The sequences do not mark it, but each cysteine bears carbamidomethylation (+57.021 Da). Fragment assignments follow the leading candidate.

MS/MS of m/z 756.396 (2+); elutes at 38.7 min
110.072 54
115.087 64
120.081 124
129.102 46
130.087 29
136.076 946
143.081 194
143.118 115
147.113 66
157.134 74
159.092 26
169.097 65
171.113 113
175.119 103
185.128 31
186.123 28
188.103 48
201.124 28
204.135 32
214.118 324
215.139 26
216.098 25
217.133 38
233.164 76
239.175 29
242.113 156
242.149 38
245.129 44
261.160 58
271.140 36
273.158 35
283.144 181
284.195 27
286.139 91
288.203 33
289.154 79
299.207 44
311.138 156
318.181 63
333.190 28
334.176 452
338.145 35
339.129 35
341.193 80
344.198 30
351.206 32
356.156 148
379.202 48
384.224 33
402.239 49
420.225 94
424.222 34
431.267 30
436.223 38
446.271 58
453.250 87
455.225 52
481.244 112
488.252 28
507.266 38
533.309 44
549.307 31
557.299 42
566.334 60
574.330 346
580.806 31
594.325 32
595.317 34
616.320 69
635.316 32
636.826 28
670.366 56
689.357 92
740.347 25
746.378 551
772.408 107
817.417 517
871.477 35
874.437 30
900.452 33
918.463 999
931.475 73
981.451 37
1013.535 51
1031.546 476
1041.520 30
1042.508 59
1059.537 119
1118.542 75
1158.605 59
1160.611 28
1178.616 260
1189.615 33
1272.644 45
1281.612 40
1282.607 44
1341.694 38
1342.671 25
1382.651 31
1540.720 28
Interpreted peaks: 175.119 y(1) | 288.203 y(2) | 446.271 y(4) | 574.330 y(5) | 689.357 y(6) | 746.378 y(7) | 817.417 y(8) | 918.463 y(9) | 1031.546 y(10) | 1178.616 y(11) | 171.113 b(2) | 334.176 b(3) | 481.244 b(4) | 594.325 b(5) | 557.299 y(5)-NH3 | 900.452 y(9)-H2O | 1013.535 y(10)-H2O | 507.266 y(10)-H2O^2+ | 1160.611 y(11)-H2O | 580.806 y(11)-H2O^2+ | 143.118 a(2) | 453.250 a(4) | 566.334 a(5) | 215.139 int(LT) | 233.164 int(FL-CO) | 261.160 int(FL) | 283.144 int(YF-CO) | 311.138 int(YF) | 424.222 int(LYF) | 120.081 immonium F | 136.076 immonium Y
Proposed sequence: GLYFLTAGDQGTLR (0.99)
Mods: none; Intensity explained: 62%; Bond coverage: 11 of 13; From protein: Transducin beta-like protein 3 (TBL3, Q12788); Protein's organism: Homo sapiens; Measured neutral mass: 1510.777 Da

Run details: The sample is from Homo sapiens. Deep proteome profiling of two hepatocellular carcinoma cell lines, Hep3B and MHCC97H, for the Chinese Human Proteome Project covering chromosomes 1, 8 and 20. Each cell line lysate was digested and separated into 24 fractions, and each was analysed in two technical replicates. Sample conditions: run type: fraction series; strain: MHCC97H; material: cells; health: hepatocellular carcinoma; method: Q Exactive, data-dependent LC-MS/MS; fraction: fraction 14. The experiment used HCD for fragmentation.